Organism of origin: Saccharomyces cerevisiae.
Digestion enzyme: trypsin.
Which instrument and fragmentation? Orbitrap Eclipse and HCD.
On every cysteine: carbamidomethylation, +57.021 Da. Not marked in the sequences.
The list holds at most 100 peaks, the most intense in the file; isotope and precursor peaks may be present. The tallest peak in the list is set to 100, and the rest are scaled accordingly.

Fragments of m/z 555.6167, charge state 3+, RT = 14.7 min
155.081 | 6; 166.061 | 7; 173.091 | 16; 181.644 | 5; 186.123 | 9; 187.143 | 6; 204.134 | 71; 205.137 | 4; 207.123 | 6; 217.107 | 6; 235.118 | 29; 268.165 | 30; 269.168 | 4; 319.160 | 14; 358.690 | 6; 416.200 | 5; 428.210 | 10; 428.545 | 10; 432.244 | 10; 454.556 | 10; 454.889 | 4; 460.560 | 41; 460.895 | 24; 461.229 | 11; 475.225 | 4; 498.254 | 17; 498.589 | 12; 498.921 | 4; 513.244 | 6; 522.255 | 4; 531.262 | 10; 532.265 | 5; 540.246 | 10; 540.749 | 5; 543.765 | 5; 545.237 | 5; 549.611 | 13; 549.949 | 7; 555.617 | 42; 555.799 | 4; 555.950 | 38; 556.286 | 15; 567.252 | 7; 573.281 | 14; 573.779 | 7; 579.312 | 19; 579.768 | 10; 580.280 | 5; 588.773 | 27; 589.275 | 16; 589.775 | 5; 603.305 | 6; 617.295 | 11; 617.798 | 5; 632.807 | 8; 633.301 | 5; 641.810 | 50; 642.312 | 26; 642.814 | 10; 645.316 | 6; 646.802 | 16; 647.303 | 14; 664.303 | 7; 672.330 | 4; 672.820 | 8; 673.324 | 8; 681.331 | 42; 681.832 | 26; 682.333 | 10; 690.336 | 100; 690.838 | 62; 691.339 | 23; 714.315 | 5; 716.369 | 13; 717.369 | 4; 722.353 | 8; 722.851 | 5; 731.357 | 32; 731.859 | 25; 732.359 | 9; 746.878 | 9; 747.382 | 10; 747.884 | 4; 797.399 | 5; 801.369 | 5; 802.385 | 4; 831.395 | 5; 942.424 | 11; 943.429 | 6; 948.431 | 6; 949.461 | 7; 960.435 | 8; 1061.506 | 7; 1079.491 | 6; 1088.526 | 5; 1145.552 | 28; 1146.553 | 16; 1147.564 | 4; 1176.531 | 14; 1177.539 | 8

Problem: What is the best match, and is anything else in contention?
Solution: {"ATLPHGKEDHFIDGK": "99%"}

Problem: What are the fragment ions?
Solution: 155.081 -> b2-H2O | 173.091 -> b2 | 186.123 -> y2-H2O | 204.134 -> y2 | 205.137 -> y2 isotope | 207.123 -> int PH-CO | 235.118 -> int PH | 268.165 -> b3-H2O | 269.168 -> b3-H2O isotope | 319.160 -> y3 | 358.690 -> y6++ | 416.200 -> y7++ | 432.244 -> y4 | 460.560 -> y12+++ | 460.895 -> y12+++ isotope | 461.229 -> y12+++ 2nd isotope | 498.254 -> y13+++ | 498.589 -> y13+++ isotope | 498.921 -> y13+++ 2nd isotope | 513.244 -> int DHFI | 543.765 -> b10++ | 549.611 -> prec-H2O+++ | 549.949 -> prec-H2O+++ isotope | 555.617 -> prec+++ | 555.950 -> prec+++ isotope | 556.286 -> prec+++ 2nd isotope | 573.281 -> y10++ | 573.779 -> y10++ isotope | 579.312 -> y5 | 617.295 -> b11++ | 617.798 -> b11++ isotope | 632.807 -> y11-H2O++ | 641.810 -> y11++ | 642.312 -> y11++ isotope | 642.814 -> y11++ 2nd isotope | 664.303 -> int PHGKED | 681.331 -> y12-H2O++ | 681.832 -> y12-H2O++ isotope | 682.333 -> y12-H2O++ 2nd isotope | 690.336 -> y12++ | 690.838 -> y12++ isotope | 691.339 -> y12++ 2nd isotope | 716.369 -> y6 | 717.369 -> y6 isotope | 722.353 -> b13-H2O++ | 722.851 -> b13-H2O++ isotope | 731.357 -> b13++ | 731.859 -> b13++ isotope | 732.359 -> b13++ 2nd isotope | 746.878 -> y13++ | 747.382 -> y13++ isotope | 747.884 -> y13++ 2nd isotope | 797.399 -> y14++ | 831.395 -> y7 | 942.424 -> y8-H2O | 943.429 -> y8-H2O isotope | 949.461 -> b9 | 960.435 -> y8 | 1088.526 -> y9 | 1145.552 -> y10 | 1146.553 -> y10 isotope | 1147.564 -> y10 2nd isotope